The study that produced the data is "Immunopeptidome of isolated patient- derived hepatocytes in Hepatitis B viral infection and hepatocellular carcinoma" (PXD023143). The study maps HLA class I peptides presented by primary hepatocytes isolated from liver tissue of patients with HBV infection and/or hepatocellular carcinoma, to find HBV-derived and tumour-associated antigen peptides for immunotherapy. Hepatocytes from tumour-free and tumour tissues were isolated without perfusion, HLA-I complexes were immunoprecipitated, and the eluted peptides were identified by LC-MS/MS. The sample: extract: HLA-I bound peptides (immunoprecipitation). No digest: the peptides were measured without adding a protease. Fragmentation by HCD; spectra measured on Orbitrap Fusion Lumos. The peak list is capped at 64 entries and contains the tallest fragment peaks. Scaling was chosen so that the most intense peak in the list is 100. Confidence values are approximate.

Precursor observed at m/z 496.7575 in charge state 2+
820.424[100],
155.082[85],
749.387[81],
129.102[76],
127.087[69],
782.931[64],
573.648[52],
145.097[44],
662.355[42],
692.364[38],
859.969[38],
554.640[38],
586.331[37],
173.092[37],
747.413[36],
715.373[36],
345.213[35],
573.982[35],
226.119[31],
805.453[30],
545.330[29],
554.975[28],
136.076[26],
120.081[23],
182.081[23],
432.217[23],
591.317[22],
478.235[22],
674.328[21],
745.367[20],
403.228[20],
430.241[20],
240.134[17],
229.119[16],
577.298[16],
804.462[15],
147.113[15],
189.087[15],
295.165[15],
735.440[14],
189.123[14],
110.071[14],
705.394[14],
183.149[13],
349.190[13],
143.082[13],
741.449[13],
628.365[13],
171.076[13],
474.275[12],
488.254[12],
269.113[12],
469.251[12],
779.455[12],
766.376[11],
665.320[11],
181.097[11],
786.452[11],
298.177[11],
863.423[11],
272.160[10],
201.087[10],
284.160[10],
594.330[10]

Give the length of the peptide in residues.
Length: 10 residues.

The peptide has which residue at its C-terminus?
Lysine (K).

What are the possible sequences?
ATASAIEAMK, very high, 99%

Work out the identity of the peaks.
820.424: y8, 155.082: b2-H2O, 749.387: y7, 129.102: y1-H2O, 145.097: a2, 662.355: y6, 173.092: b2, 226.119: b3-H2O, 591.317: y5, 478.235: y4, 147.113: y1, 349.190: y3, 272.160: internal-SAI

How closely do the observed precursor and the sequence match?
The error is -0.4 ppm, given a calculated m/z of 496.7577.